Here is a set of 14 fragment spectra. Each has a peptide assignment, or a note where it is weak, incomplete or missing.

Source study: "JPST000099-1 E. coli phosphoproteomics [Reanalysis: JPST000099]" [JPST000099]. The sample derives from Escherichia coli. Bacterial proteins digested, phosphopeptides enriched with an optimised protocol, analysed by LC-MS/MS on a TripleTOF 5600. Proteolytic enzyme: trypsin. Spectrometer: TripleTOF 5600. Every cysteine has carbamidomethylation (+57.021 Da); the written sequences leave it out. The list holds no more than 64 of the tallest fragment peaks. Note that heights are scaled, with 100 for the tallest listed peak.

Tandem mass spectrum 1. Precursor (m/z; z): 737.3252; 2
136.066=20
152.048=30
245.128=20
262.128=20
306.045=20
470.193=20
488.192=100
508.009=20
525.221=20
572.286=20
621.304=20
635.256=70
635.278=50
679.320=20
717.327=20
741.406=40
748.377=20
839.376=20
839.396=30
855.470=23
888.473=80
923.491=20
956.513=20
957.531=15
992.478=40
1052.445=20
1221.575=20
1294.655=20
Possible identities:
  S(ph)SINPFLFPGEGE (prob. 0.45)
  SS(ph)INPFLFPGEGE (prob. 0.40)
Too few site-determining ions to place the modification firmly.
Ion assignments (top candidate): 245.128 [PF internal], 470.193 [y5-H2O], 488.192 [y5], 635.278 [y6], 741.406 [b7-H3PO4], 839.376 [b7], 888.473 [b8-H3PO4], 992.478 [y9]

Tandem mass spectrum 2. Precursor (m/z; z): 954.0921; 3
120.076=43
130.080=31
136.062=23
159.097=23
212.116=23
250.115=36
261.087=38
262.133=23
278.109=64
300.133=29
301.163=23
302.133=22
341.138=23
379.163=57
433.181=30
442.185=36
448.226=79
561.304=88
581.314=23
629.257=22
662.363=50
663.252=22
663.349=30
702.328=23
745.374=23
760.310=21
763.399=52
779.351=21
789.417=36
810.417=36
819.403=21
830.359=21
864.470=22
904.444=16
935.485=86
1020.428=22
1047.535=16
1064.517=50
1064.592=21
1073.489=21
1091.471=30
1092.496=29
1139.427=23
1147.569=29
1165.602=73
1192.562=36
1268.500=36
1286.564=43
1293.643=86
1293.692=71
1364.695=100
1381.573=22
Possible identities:
  NYTPYEGDES(ph)FLAGATEATTTLWDK (prob. 0.70)
  NYTPY(ph)EGDESFLAGATEATTTLWDK (prob. 0.15)
  something else (prob. 0.15)
Too few site-determining ions to place the modification firmly.
Ion assignments (top candidate): 250.115 [a2], 261.087 [b2-NH3], 278.109 [b2], 302.133 [ATE internal], 379.163 [b3], 448.226 [y3], 561.304 [y4], 662.363 [y5], 745.374 [y6-H2O], 763.399 [y6], 935.485 [y8], 1064.517 [y9], 1147.569 [y10-H2O], 1192.562 [y22-H3PO4^2], 1293.643 [y12], 1364.695 [y13]

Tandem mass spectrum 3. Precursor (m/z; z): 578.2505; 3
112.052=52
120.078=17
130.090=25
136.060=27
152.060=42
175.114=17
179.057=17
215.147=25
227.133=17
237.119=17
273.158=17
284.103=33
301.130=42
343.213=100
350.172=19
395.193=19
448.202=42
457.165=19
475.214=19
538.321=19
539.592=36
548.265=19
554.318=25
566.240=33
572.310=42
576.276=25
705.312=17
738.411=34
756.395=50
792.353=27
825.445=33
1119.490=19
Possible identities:
  YHFEQSSTT(ph)TQPAR (prob. 0.25)
  YHFEQSST(ph)TTQPAR (prob. 0.25)
  YHFEQSSTTT(ph)QPAR (prob. 0.25)
  YHFEQSS(ph)TTTQPAR (prob. 0.10)
  something else (prob. 0.15)
Too few site-determining ions to place the modification firmly.
Ion assignments (top candidate): 301.130 [b2], 343.213 [y3], 448.202 [b3], 554.318 [y5-H2O], 572.310 [y5], 705.312 [b5], 756.395 [y7-H3PO4], 792.353 [b6]

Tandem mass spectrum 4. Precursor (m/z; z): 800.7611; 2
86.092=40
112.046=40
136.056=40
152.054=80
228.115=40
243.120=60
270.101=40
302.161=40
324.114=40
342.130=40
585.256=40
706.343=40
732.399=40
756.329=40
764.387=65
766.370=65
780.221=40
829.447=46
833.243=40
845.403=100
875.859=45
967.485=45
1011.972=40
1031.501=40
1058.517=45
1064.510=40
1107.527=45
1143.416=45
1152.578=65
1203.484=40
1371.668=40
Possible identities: unidentified

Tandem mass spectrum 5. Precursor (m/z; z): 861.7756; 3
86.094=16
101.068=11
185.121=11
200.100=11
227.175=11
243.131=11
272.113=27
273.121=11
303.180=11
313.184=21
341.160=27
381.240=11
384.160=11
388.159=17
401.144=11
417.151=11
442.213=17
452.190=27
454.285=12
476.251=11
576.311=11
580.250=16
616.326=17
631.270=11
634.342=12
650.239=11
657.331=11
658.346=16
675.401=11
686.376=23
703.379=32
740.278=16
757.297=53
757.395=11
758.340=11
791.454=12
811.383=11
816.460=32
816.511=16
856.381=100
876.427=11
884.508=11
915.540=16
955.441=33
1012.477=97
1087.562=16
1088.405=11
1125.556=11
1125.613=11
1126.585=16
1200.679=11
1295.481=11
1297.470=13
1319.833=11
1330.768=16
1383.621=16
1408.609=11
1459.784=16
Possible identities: unknown

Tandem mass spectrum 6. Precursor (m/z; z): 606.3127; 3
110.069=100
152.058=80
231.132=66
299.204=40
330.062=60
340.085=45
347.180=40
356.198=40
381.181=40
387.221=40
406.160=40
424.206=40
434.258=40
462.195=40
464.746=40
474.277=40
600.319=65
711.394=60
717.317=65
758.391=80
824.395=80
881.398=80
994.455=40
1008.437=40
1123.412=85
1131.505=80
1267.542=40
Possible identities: no peptide assigned

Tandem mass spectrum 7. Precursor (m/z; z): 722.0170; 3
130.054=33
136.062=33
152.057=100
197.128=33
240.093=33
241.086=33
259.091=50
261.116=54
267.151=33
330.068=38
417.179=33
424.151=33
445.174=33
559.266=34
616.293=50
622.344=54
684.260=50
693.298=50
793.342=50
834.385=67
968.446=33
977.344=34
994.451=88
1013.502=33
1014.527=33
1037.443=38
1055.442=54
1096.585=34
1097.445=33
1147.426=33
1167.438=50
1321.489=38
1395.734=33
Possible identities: unknown

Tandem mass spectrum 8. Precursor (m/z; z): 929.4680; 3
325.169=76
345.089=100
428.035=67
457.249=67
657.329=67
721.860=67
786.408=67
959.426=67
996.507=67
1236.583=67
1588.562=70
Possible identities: no confident match

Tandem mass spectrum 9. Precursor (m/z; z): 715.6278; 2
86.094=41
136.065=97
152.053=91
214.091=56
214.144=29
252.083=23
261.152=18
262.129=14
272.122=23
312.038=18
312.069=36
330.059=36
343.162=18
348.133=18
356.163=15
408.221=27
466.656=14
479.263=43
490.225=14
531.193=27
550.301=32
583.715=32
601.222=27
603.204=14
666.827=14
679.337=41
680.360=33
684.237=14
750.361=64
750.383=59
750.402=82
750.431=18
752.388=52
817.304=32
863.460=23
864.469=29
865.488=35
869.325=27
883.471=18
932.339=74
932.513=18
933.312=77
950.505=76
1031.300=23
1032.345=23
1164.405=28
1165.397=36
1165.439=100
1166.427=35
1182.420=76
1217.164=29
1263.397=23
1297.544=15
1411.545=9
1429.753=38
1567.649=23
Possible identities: none found

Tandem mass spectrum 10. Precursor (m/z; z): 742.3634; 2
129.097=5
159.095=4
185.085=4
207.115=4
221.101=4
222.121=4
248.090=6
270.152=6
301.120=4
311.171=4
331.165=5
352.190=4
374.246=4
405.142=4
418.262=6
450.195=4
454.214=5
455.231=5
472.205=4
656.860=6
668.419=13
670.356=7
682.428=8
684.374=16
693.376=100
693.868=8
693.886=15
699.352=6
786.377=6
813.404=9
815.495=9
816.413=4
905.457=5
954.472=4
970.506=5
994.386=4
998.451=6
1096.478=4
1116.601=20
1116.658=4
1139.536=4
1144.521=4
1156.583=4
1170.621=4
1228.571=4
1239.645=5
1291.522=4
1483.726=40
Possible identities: unidentified

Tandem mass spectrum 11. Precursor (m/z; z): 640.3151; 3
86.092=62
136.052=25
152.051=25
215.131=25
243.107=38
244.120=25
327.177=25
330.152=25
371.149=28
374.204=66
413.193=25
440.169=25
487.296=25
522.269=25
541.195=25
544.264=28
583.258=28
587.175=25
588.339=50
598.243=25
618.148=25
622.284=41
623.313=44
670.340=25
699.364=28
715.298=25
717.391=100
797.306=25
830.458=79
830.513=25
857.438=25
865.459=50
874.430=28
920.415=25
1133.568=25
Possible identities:
  S(ph)TAESIVYSALETLAQR (prob. 0.50)
  ST(ph)AESIVYSALETLAQR (prob. 0.15)
  STAES(ph)IVYSALETLAQR (prob. 0.10)
  STAESIVY(ph)SALETLAQR (prob. 0.10)
  something else (prob. 0.15)
Too few site-determining ions to place the modification firmly.
Ion assignments (top candidate): 371.149 [b4-H3PO4], 487.296 [y4], 588.339 [y5], 670.340 [b7-H3PO4], 717.391 [y6], 830.458 [y7]

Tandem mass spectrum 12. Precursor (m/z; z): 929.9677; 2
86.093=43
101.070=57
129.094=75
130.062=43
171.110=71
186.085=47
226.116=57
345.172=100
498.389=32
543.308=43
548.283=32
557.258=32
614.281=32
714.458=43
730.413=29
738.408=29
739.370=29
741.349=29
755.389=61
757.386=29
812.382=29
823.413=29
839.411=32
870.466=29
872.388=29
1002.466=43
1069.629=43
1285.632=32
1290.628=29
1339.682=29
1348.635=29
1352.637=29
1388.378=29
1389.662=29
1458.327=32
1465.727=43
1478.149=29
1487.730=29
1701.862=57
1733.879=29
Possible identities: unknown

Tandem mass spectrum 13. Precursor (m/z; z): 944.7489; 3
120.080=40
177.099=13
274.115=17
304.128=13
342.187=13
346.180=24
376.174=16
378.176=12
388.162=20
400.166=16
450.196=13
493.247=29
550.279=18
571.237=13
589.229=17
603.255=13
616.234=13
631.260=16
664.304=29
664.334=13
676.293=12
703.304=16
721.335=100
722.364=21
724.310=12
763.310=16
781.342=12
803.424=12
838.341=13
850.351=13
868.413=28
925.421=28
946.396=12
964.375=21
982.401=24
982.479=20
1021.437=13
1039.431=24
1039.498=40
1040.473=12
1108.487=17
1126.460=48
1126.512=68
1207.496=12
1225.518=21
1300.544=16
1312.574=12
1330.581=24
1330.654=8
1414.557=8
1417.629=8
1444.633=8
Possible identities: no confident match

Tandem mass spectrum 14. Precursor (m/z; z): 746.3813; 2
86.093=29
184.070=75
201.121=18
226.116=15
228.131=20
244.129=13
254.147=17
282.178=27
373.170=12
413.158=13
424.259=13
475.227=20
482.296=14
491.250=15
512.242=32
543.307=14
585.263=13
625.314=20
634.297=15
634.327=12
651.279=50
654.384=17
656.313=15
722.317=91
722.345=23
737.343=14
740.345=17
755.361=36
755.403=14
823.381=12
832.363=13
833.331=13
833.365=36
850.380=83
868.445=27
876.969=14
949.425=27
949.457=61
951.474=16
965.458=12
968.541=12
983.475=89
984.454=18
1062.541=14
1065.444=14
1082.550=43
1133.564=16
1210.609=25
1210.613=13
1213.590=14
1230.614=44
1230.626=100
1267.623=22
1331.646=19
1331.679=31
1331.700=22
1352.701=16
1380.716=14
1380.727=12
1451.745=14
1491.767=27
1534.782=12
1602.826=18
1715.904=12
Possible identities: not identified